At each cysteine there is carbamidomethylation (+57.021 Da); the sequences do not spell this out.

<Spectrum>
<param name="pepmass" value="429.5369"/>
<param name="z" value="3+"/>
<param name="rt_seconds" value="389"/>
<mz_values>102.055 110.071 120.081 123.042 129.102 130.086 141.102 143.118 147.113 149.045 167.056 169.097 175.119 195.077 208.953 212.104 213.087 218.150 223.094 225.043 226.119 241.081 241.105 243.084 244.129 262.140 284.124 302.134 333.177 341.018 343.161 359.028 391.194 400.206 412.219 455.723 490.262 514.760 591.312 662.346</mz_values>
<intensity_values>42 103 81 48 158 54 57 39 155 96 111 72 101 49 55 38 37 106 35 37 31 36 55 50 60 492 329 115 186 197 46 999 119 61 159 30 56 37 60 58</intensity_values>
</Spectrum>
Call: EETQHATVSER - almost certain, 99%
Chemical formula: C51H83N17O22 | Calculated monoisotopic mass: 1285.5899 Da | Matched intensity: 15% | Bond coverage: 7 of 10 | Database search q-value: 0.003
Peak identities: y1 175.119, y3 391.194, y4 490.262, y5 591.312, y6 662.346, y7++ 400.206, y9++ 514.760, y8-NH3++ 455.723, b2-H2O 241.081, a1 102.055, imm H 110.071

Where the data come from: Digest: trypsin. The peptide ions were fragmented by HCD; the mass spectrometer was Orbitrap Exploris 480.